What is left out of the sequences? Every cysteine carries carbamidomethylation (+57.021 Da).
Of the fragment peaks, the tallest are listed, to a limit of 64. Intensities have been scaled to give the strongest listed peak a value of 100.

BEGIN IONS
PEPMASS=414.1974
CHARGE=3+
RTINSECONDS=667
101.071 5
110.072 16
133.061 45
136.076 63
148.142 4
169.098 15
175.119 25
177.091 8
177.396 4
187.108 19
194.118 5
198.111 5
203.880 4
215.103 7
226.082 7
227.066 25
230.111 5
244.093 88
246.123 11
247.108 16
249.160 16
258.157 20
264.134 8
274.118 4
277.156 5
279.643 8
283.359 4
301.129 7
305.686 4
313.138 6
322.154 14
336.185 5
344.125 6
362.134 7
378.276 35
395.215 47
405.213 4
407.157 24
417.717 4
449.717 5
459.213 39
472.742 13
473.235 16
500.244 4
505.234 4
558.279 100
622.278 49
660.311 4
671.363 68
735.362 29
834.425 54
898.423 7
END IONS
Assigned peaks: 175.119 (y1 +R), 322.154 (y2 +M[+15.9949]), 459.213 (y3 +H), 230.111 (y3++), 622.278 (y4 +Y), 735.362 (y5 +L), 898.423 (y6 +Y), 449.717 (y6++), 215.103 (b2 +VD), 258.157 (y2-CH4SO), 395.215 (y3-CH4SO), 198.111 (y3-CH4SO++), 558.279 (y4-CH4SO), 671.363 (y5-CH4SO), 834.425 (y6-CH4SO), 417.717 (y6-CH4SO++), 505.234 (y7-NH3++), 187.108 (a2), 405.213 (int(QYL)), 407.157 (int(DQY)), 101.071 (immonium Q), 110.072 (immonium H), 136.076 (immonium Y)
Top candidate: VDQYLYHM[+15.9949]R
Probability correct: 99%
Formula: C55H81N15O16S
Monoisotopic mass: 1239.5706 Da
Error: -0.2 ppm
Matched intensity: 61%
Bonds covered: 7 of 8
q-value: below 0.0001
Protein match: Hexokinase-2 (Hk2, O08528)
Location: 22-30
Observed mass: 1239.570 Da

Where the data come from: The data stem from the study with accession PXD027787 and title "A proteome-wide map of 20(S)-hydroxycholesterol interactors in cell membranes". The origin of the sample is Mus musculus. Conditions of this sample: strain: NIH3T3; material: cell lysate; extract: biotinylated 20(S)-hydroxycholesterol probe pulldown. The digesting enzyme was trypsin. Method used for fragmentation: HCD.